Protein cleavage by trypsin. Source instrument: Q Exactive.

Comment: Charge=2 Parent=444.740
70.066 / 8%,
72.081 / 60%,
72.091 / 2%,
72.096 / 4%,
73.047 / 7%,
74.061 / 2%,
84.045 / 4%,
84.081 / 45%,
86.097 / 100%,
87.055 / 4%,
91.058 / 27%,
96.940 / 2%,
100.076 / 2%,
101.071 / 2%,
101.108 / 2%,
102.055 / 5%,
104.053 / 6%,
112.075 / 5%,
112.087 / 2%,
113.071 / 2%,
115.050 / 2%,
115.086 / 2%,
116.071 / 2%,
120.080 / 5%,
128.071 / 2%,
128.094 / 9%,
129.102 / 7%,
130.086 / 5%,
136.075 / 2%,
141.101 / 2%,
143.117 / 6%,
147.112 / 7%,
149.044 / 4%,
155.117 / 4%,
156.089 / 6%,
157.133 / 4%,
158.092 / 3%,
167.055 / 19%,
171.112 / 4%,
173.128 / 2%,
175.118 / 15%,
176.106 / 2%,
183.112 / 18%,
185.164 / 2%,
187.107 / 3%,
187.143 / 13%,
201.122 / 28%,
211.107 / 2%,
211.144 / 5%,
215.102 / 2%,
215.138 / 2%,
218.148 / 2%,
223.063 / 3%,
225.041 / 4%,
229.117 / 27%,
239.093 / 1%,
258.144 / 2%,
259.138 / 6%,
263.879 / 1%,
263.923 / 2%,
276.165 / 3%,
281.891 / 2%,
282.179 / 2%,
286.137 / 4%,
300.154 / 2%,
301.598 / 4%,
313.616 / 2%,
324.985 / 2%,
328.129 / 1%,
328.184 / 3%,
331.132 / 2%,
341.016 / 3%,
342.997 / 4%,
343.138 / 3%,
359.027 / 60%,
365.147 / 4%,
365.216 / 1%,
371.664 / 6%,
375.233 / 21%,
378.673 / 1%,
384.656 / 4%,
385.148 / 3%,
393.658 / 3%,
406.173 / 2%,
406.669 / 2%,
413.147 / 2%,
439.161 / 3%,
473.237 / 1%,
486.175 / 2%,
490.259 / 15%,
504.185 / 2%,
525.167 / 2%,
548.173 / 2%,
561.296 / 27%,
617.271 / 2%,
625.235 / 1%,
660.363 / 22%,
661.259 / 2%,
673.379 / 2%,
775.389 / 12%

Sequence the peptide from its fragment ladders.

A precursor at m/z 444.740 with charge 2+ means a neutral mass of 887.465 Da.

y ladder from the C-terminus, baseline water + proton = 19.018:
y1 175.118: +156.100 = R
y2 276.165: +101.047 = T
y3 375.233: +99.068 = V
y4 490.259: +115.026 = D
y5 561.296: +71.037 = A
y6 660.363: +99.067 = V
y7 775.389: +115.026 = D
Beyond the last y ion, up to the whole peptide (MH+): 113.08 = L/I

Take a proton (1.007) as the start and read the b series from the N-terminus:
b2 229.117: +228.110 = a mass that would fit D + L/I, or E + V, or M + P
b3 328.184: +99.067 = V

The assignment is LDVADVTR, and calculation gives its mass as 887.471 Da. The ladders do not distinguish L from I.

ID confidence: 0.99
Peaks accounted for:
175.12: y1+ +R
276.17: y2+ +T
375.23: y3+ +V
490.26: y4+ +D
561.30: y5+ +A
660.36: y6+ +V
775.39: y7+ +D
229.12: b2+ +LD
328.18: b3+ +V
158.09: y1-NH3+
259.14: y2-NH3+
473.24: y4-NH3+
211.11: b2-H2O+
201.12: a2+
143.12: int(VA-CO)
171.11: int(VA)
187.11: int(DV-CO)
215.10: int(DV)
286.14: int(DVA)
72.08: imm. V
74.06: imm. T
86.10: imm. L/I
112.09: imm. R-NH3